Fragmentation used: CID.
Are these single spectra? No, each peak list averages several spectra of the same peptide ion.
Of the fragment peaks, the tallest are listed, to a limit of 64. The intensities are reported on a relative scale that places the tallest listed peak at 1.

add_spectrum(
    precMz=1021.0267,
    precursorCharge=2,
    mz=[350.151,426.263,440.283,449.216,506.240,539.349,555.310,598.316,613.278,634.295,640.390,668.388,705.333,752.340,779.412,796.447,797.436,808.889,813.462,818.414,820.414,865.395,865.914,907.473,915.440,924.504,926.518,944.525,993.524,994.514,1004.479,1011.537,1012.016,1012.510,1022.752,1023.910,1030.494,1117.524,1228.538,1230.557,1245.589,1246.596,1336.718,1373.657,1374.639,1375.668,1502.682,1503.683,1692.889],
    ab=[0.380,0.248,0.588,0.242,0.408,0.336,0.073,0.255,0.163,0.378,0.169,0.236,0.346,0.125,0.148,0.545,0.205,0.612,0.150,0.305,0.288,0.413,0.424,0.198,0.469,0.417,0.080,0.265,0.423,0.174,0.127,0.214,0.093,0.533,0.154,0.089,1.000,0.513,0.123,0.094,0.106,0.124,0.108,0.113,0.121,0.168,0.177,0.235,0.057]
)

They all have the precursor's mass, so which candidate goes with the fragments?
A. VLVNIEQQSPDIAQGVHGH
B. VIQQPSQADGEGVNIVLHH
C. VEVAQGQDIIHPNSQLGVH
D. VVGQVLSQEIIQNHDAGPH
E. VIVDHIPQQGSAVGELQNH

Candidate A, VLVNIEQQSPDIAQGVHGH.

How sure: very strong
Peaks accounted for: y(3) (350.151); y(4) (449.216); y(5) (506.240); y(6) (634.295); y(7) (705.333); y(8) (818.414); y(10) (1030.494); y(11) (1117.524); y(12) (1245.589); y(13) (1373.657); y(14) (1502.682); y(16)++ (865.395); b(4) (426.263); b(5) (539.349); b(6) (668.388); b(7) (796.447); b(8) (924.504); b(9) (1011.537); y(9)-H2O (915.440); y(12)-NH3 (1228.538); b(7)-NH3 (779.412); b(8)-NH3 (907.473); b(9)-H2O (993.524); b(9)-NH3 (994.514); a(6) (640.390); parent-H2O++ (1012.016); parent-NH3++ (1012.510); int LVNI (440.283); y(12) M+1 (1246.596); y(13) M+1 (1374.639); y(14) M+1 (1503.683)